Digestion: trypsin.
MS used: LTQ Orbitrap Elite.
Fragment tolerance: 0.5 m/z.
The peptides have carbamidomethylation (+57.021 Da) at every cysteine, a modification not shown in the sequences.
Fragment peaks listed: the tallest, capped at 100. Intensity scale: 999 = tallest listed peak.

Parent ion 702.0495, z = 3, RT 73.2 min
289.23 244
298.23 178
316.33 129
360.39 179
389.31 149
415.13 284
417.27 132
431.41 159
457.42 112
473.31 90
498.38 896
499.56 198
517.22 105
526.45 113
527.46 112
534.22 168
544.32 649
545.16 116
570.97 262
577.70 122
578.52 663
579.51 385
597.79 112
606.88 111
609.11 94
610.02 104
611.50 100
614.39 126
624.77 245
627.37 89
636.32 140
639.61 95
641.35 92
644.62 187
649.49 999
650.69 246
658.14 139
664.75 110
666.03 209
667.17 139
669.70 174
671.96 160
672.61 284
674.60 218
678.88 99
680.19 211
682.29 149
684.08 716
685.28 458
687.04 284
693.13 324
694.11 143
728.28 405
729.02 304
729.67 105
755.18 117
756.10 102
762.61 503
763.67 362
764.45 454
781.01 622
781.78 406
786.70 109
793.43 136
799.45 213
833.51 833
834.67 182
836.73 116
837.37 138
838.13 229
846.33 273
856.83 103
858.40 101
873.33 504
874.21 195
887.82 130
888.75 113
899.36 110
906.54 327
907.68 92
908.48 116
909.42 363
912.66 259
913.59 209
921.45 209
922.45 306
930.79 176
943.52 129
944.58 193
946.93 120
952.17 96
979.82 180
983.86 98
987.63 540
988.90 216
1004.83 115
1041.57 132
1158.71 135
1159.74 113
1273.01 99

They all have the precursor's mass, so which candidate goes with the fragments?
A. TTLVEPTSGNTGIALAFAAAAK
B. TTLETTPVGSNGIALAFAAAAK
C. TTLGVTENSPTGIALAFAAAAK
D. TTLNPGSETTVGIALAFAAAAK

(A)

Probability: 99%
Annotated peaks:
y3	289.23
y4	360.39
y5	431.41
y6	578.52
y7	649.49
y8	762.61
y9	833.51
y13^2	610.02
y17^2	781.01
b3	316.33
b5	544.32
b6	641.35
b12	1158.71
b13^2	636.32
b14^2	671.96
b15^2	728.28
b18^2	873.33
b19^2	908.48
b21^2	979.82
b3-H2O	298.23
b5 M+1	545.16
y9 M+1	834.67
b12 M+1	1159.74